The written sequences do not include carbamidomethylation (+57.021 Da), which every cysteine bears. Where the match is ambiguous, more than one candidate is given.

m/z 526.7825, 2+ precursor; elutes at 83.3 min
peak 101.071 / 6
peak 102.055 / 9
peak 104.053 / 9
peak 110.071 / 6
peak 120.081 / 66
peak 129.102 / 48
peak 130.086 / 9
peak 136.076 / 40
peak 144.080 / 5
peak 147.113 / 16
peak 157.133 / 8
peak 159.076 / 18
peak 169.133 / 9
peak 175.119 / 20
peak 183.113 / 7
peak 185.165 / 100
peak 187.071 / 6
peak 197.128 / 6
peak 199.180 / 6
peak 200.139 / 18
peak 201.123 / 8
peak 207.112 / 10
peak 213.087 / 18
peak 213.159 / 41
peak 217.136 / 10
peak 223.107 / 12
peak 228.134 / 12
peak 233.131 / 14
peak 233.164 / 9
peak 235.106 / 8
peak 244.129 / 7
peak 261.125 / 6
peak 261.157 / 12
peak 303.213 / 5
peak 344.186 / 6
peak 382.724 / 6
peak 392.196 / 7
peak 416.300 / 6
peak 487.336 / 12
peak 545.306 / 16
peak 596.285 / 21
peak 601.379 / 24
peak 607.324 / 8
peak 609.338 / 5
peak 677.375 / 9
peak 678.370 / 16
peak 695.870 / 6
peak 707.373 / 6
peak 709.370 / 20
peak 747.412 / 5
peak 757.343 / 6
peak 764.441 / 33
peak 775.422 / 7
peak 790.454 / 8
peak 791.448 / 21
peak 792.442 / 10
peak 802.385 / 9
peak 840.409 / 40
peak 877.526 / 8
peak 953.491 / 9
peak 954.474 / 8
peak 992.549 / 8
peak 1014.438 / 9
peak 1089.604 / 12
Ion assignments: y1+ +K (147.113), y2+ +N (261.157), y3+ +M (392.196), y5+ +GF (596.285), y6+ +L (709.370), y7+ +M (840.409), y8+ +L (953.491), b2+ +VL (213.159), y1-H2O+ (129.102), y1-NH3+ (130.086), y2-NH3+ (244.129), a2+ (185.165), immonium M (104.053), immonium F (120.081)
Rank 1: VLMLGFMNK (0.99)
Mods: none | Precursor mass error: -5.1 ppm | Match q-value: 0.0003 | Neutral mass: 1051.550 Da | Order not shown by the fragments: G5-F6
Probable second peptide in the scan: VINLDKDSEPDIYNAIKR, 4+, precursor 526.53. Ions: y1+ (175.119), y2+ (303.213), y3+ (416.300), y4+ (487.336), y5+ (601.379), y6+ (764.441), y7+ (877.526), y8+ (992.549), y9+ (1089.604)

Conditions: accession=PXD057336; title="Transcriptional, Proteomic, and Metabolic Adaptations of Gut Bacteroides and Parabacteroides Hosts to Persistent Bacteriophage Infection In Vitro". The proteins were cleaved with trypsin. The instrument in this experiment was Orbitrap Exploris 480; ions were fragmented by HCD.